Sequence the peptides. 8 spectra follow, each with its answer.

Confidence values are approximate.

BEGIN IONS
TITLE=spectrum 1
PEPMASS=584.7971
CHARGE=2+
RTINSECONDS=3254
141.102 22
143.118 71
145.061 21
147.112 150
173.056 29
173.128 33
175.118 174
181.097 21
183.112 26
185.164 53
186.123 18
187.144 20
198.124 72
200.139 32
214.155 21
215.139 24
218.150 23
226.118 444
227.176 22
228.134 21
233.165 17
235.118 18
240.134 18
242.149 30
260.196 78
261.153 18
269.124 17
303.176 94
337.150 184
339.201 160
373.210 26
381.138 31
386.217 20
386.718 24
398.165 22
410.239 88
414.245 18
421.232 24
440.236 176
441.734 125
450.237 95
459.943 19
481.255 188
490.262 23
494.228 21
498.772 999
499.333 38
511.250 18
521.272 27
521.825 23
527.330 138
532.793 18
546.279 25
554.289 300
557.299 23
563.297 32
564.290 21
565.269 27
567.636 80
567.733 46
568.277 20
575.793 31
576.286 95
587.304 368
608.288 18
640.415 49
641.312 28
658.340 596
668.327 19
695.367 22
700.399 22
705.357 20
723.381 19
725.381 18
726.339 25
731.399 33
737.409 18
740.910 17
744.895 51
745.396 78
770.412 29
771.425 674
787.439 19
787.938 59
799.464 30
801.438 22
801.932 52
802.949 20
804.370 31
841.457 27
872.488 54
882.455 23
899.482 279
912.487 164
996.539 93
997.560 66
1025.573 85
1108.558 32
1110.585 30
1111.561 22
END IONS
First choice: (+43.01)-EPQLAFHQR
Confidence in the match: firm
Chemical formula: C51H77N17O15
Calculated mass: 1167.5785 Da
From protein: 26S proteasome non-ATPase regulatory subunit 3 (PSMD3, O43242)
Organism: Homo sapiens
Identified fragments:
ion	m/z
y1	175.118
y2	303.176
y3	440.236
y4	587.304
y5	658.340
y6	771.425
y6++	386.217
y7	899.482
y8	996.539
y8++	498.772
b1	173.056
b3	398.165
b4	511.250
y5-NH3	641.312
y7-NH3	882.455
y7-NH3++	441.734
y8-NH3++	490.262
b3-NH3	381.138
b4-NH3	494.228
a1	145.061
prec-H2O++	575.793
prec-NH3++	576.286
int. PQ-CO	198.124
int. QL-CO	214.155
int. PQ	226.118
int. QL	242.149
int. PQL	339.201
int. PQLA	410.239

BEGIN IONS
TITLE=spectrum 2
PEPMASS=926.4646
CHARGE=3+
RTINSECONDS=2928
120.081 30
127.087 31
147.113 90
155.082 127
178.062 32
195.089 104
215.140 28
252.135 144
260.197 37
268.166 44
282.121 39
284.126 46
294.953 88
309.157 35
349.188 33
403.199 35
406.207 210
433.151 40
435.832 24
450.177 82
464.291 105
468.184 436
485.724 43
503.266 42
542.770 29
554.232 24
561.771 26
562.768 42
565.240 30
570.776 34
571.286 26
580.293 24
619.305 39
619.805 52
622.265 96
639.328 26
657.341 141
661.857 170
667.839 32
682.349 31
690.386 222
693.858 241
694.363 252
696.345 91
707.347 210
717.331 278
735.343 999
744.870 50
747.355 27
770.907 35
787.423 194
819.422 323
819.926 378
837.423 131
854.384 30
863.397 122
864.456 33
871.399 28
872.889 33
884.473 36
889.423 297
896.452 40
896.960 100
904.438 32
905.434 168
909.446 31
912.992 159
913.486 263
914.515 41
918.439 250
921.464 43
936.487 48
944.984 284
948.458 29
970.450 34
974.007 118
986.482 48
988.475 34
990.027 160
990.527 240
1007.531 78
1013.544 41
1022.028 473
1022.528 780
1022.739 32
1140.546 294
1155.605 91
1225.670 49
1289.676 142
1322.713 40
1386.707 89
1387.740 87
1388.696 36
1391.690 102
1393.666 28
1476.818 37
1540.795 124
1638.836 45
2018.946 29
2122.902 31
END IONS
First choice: GHSGEPGLPGPPGPPGPPGQAVM(+15.99)PEGFIK
Confidence in the match: firm
Chemical formula: C125H189N33O37S
Calculated mass: 2776.3643 Da
From protein: Collagen alpha-1(X) chain (COL10A1, Q03692)
Organism: Homo sapiens
Identified fragments:
ion	m/z
y1	147.113
y2	260.197
y4	464.291
y6	690.386
y7	837.423
y8	936.487
y9	1007.531
y12	1289.676
y13	1386.707
y13++	693.858
y15	1540.795
y15++	770.907
y16++	819.422
y18++	896.452
y19++	944.984
y21++	1022.028
y24++	1155.605
b2	195.089
b3	282.121
b5	468.184
b6	565.240
b7	622.265
b8	735.343
b10	889.423
b11	986.482
b13	1140.546
b13++	570.776
b14++	619.305
b15++	667.839
b16	1391.690
b16++	696.345
b17++	744.870
b21++	921.464
y12-CH4SO	1225.670
y13-CH4SO	1322.713
y16-CH4SO++	787.423
y19-CH4SO++	912.992
y21-CH4SO++	990.027
b5-H2O	450.177
b8-H2O	717.331
b10-H2O	871.399
b13-H2O++	561.771
a8	707.347
int. PG-CO	127.087
int. PG	155.082
int. PGP	252.135
int. PGL	268.166
int. GEP	284.126
int. GPPG	309.157
int. PGPP	349.188
int. PGPPGP	503.266
imm. F	120.081
b14++ iso1	619.805
y13++ iso1	694.363
y16++ iso1	819.926
y19-CH4SO++ iso1	913.486
y21-CH4SO++ iso1	990.527
y21++ iso1	1022.528

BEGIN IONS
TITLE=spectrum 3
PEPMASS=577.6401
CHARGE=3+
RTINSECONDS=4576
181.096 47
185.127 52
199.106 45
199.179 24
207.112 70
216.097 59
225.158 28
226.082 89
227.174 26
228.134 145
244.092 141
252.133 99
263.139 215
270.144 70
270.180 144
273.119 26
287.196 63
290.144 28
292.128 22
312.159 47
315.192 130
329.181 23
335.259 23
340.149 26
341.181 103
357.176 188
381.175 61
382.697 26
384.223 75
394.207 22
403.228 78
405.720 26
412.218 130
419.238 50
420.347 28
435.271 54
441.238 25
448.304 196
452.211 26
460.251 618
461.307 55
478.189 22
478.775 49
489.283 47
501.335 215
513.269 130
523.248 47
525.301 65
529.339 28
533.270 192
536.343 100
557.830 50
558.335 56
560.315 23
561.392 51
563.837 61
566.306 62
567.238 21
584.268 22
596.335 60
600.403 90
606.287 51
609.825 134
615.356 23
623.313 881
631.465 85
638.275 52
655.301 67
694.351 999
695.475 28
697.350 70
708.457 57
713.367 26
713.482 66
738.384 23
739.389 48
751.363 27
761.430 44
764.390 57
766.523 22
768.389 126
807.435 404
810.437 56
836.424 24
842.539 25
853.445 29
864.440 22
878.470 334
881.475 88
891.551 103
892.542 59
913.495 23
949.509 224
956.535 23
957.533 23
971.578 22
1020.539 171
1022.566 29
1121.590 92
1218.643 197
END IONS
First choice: (+43.01)-IINEPTAAAIAYGLDR
Confidence in the match: firm
Chemical formula: C76H123N21O25
Calculated mass: 1729.8999 Da
Identified fragments:
ion	m/z
y2	290.144
y3	403.228
y4	460.251
y5	623.313
y5++	312.159
y6	694.351
y7	807.435
y8	878.470
y9	949.509
y10	1020.539
y11	1121.590
y12	1218.643
y12++	609.825
b2	270.180
b3	384.223
b4	513.269
b8	853.445
y2-NH3	273.119
y5-NH3	606.287
b7-H2O	764.390
int. PT-H2O	181.096
int. AI	185.127
int. PT	199.106
int. NE-CO	216.097
int. NE-H2O	226.082
int. IN	228.134
int. NE	244.092
int. PTA-H2O	252.133
int. PTA	270.144
int. AYG	292.128
int. PTAA	341.181
int. INE	357.176
int. PTAAA	412.218
int. PTAAAI	525.301

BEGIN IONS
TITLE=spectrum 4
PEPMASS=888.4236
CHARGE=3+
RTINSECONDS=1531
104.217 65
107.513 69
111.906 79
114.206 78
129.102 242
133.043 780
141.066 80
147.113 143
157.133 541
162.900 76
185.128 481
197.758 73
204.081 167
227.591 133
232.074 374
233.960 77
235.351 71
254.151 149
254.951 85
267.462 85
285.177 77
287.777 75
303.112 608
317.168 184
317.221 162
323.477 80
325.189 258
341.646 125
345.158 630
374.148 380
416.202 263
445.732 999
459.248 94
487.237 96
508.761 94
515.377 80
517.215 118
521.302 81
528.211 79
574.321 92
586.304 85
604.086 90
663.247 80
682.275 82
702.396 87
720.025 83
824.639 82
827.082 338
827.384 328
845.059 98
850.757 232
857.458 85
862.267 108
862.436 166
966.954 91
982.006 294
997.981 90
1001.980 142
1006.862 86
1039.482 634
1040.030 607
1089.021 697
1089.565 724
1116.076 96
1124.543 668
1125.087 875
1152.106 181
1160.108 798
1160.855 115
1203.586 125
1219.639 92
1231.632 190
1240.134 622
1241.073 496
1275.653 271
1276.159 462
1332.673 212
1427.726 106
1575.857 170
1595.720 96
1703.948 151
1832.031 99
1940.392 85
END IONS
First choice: IAC(+57.02)AAVDC(+57.02)VKDKNQDLC(+57.02)QQEAVK
Confidence in the match: good
Chemical formula: C108H183N33O39S3
Calculated mass: 2662.2513 Da
From protein: Protein disulfide-isomerase A5 (PDIA5, Q14554)
Organism: Homo sapiens
Identified fragments:
ion	m/z
y1	147.113
y3	317.221
y5	574.321
y17++	1039.482
y18++	1089.021
y19++	1124.543
b2	185.128
b3	345.158
b4	416.202
b5	487.237
b6	586.304
y1-H2O	129.102
a2	157.133
a3	317.168
int. AC(+57.02)A	303.112
int. AC(+57.02)AA	374.148
imm. C(cam)	133.043

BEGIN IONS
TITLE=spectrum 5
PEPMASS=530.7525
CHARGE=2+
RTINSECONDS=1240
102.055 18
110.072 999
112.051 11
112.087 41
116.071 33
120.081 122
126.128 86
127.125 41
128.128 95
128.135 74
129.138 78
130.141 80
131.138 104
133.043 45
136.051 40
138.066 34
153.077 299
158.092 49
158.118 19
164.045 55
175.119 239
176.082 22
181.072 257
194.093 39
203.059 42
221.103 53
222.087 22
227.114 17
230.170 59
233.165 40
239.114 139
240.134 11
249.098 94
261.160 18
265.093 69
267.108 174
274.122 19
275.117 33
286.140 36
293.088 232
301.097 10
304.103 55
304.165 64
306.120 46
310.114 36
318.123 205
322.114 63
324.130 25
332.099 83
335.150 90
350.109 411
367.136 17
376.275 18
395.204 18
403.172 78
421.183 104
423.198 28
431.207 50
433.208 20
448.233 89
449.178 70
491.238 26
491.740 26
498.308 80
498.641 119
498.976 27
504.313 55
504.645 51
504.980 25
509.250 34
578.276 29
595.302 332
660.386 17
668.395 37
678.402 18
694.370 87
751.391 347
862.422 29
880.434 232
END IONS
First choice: (+43.01)-HEGVFIC(+57.02)R
Confidence in the match: firm
Chemical formula: C45H69N15O13S
Calculated mass: 1059.4920 Da
From protein: rRNA 2'-O-methyltransferase fibrillarin (FBL, P22087)
Organism: Homo sapiens
Identified fragments:
ion	m/z
y1	175.119
y2	335.150
y3	448.233
y4	595.302
y5	694.370
y6	751.391
y7	880.434
b1	181.072
b2	310.114
b3	367.136
y1-NH3	158.092
y2-NH3	318.123
y3-NH3	431.207
y4-NH3	578.276
y7-H2O	862.422
a1	153.077
int. FI-CO	233.165
int. FI	261.160
int. IC(+57.02)	274.122
int. EGV	286.140
int. GVF	304.165
int. EGVF	433.208
imm. E	102.055
imm. H	110.072
imm. R-NH3	112.087
imm. F	120.081
imm. C(cam)	133.043

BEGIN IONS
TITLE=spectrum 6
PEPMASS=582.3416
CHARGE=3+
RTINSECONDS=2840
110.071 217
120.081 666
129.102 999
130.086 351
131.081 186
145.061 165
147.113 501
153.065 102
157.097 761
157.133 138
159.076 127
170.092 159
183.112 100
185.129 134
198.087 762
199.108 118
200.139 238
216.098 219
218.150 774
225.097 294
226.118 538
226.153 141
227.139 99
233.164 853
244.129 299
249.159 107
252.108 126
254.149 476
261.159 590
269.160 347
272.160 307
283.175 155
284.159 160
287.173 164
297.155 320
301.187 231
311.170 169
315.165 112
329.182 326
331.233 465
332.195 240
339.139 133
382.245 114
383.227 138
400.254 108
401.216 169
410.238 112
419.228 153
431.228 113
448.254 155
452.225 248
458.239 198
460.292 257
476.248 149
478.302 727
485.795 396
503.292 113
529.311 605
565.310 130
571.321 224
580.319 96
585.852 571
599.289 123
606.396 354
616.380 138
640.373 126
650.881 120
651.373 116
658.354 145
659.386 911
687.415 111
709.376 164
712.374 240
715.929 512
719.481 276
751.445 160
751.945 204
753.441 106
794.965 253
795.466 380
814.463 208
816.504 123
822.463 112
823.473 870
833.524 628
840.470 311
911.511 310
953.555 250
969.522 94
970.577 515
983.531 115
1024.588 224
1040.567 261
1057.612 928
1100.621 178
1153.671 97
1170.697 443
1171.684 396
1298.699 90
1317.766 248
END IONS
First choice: VGSALFLSHNLKFLAK
Confidence in the match: firm
Chemical formula: C83H133N21O20
Calculated mass: 1744.0036 Da
From protein: Kallistatin (SERPINA4, P29622)
Organism: Homo sapiens
Identified fragments:
ion	m/z
y1	147.113
y2	218.150
y3	331.233
y4	478.302
y5	606.396
y6	719.481
y7	833.524
y8	970.577
y8++	485.795
y9	1057.612
y9++	529.311
y10	1170.697
y10++	585.852
y11	1317.766
y11++	659.386
y12++	715.929
y13++	751.445
y14++	794.965
y15++	823.473
b2	157.097
b3	244.129
b4	315.165
y1-NH3	130.086
y2-H2O	200.139
y4-H2O	460.292
y7-NH3	816.504
y8-NH3	953.555
y10-NH3	1153.671
y15-H2O++	814.463
b3-H2O	226.118
b4-H2O	297.155
b5-H2O	410.238
a2	129.102
a4	287.173
int. SA-CO	131.081
int. GS	145.061
int. AL-CO	157.133
int. SA	159.076
int. AL	185.129
int. GSA-H2O	198.087
int. GSA	216.098
int. SH	225.097
int. LF-CO	233.164
int. HN	252.108
int. SAL-H2O	254.149
int. LF	261.159
int. SAL	272.160
int. GSAL	329.182
int. ALF	332.195
int. SHN	339.139
int. SALF	419.228
int. LSHN	452.225
imm. H	110.071
imm. F	120.081
y13++ iso1	751.945
y14++ iso1	795.466

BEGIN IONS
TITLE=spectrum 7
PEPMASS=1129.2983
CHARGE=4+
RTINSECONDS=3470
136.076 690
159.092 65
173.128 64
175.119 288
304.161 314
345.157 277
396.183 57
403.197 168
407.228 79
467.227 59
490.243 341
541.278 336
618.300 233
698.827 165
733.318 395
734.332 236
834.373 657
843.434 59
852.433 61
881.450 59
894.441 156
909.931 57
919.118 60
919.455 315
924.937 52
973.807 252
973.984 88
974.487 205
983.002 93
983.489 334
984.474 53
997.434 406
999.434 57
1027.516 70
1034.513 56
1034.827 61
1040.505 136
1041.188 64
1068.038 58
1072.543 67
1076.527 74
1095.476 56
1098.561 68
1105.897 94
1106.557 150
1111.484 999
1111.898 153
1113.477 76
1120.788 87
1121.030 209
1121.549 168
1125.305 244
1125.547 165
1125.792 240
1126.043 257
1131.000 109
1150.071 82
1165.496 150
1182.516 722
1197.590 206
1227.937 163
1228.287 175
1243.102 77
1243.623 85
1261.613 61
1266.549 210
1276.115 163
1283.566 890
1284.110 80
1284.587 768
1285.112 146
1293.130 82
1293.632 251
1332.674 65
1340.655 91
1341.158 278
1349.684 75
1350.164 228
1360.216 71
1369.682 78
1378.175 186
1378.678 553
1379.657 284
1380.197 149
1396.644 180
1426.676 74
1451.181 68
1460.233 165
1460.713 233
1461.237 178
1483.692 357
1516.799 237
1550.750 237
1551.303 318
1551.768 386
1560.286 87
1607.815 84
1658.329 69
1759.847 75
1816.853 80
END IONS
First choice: WGTPVPLEGFEDKVFYVWFDATIGYLSITANYTDQWER
Confidence in the match: good
Chemical formula: C215H297N47O61
Calculated mass: 4513.1583 Da
From protein: Methionine--tRNA ligase, cytoplasmic (MARS1, P56192)
Organism: Homo sapiens
Identified fragments:
ion	m/z
y1	175.119
y2	304.161
y3	490.243
y4	618.300
y5	733.318
y6	834.373
y7	997.434
y8	1111.484
y9	1182.516
y10	1283.566
y11	1396.644
y11++	698.827
y12	1483.692
y14	1759.847
y15	1816.853
b3	345.157
b5	541.278
b17++	983.002
b22++	1293.130
b23++	1349.684
b24++	1378.175
y9-NH3	1165.496
y10-NH3	1266.549
b9-H2O	919.455
b16-NH3++	924.937
b17-H2O++	973.984
b17-NH3++	974.487
b22-H2O++	1284.110
b22-NH3++	1284.587
b23-H2O++	1340.655
b23-NH3++	1341.158
b24-NH3++	1369.682
b25-NH3++	1451.181
b27-H2O++	1550.750
b28-NH3++	1607.815
b29-NH3++	1658.329
imm. Y	136.076
imm. W	159.092
b24++ iso1	1378.678

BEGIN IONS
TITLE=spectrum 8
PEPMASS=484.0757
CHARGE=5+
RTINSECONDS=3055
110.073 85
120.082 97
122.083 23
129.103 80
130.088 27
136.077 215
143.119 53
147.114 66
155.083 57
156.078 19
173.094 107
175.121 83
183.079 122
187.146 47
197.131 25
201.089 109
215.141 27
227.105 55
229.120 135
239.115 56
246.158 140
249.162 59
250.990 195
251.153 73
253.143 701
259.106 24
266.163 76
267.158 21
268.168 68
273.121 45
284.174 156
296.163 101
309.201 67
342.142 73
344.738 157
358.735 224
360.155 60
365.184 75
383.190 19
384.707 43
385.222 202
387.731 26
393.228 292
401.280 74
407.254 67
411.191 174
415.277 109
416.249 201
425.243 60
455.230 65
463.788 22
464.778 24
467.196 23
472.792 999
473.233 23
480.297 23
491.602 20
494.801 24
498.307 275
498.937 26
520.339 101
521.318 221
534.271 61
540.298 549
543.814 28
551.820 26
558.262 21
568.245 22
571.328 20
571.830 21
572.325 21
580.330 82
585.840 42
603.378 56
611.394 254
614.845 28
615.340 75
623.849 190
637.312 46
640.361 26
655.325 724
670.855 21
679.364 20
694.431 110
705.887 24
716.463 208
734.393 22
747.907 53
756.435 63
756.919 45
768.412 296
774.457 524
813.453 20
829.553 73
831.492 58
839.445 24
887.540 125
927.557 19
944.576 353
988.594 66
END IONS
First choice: IHRLPVIDPESGNTLYILTHK
Confidence in the match: firm
Chemical formula: C110H178N30O31
Calculated mass: 2415.3274 Da
From protein: 5'-AMP-activated protein kinase subunit gamma-1 (PRKAG1, P54619)
Organism: Homo sapiens
Identified fragments:
ion	m/z
y1	147.114
y2	284.174
y3	385.222
y4	498.307
y5	611.394
y6	774.457
y6++	387.731
y7	887.540
y8	988.594
y8++	494.801
y9++	551.820
y10++	580.330
y11++	623.849
y13+++	491.602
b2	251.153
b3	407.254
b4	520.339
b5++	309.201
b6	716.463
b6++	358.735
b7	829.553
b7++	415.277
b8	944.576
b8++	472.792
b9++	521.318
b10++	585.840
b17+++	640.361
y1-H2O	129.103
y1-NH3	130.088
y2-H2O	266.163
y4-H2O	480.297
y10-H2O++	571.328
y11-H2O++	614.845
y11-NH3++	615.340
y12-H2O++	679.364
b8-NH3	927.557
b8-H2O++	463.788
b13-H2O++	705.887
int. TL-CO	187.146
int. PV	197.131
int. TL	215.141
int. PE	227.105
int. ID	229.120
int. TH	239.115
int. SGN	259.106
int. GNT	273.121
int. SGNT	360.155
int. PVID	425.243
imm. H	110.073
imm. Y	136.077
y10-H2O++ iso1	571.830

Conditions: The sample comes from Homo sapiens. Digested with trypsin. The experiment used HCD for fragmentation.